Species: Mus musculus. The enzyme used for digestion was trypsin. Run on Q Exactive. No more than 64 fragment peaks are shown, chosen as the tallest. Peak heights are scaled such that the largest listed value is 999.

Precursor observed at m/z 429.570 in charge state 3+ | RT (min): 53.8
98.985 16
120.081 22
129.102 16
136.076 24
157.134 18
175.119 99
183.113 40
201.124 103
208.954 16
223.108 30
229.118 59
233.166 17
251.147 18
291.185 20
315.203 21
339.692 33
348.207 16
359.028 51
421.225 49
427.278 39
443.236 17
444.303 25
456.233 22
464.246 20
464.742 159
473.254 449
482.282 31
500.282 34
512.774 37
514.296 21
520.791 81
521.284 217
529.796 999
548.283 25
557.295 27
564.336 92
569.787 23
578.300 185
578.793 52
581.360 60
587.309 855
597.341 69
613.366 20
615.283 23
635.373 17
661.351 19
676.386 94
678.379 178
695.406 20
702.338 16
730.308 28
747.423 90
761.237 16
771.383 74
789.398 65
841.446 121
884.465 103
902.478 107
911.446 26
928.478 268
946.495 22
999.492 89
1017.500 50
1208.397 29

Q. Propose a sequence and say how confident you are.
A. LDLSYNHLRR 0.99

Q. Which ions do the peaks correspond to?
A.
imm Y 136.076
y1 175.119
a2 201.124
b2 229.118
y4++ 291.185
y5-NH3++ 339.692
y5++ 348.207
y6-NH3++ 421.225
y3-NH3 427.278
y3 444.303
y7-H2O++ 464.246
y7-NH3++ 464.742
y7++ 473.254
y8-H2O++ 520.791
y8-NH3++ 521.284
y8++ 529.796
b9-NH3++ 548.283
y4-NH3 564.336
y9-H2O++ 578.300
y9-NH3++ 578.793
y4 581.360
y9++ 587.309
y5-NH3 678.379
y5 695.406
y6-NH3 841.446
y7-NH3 928.478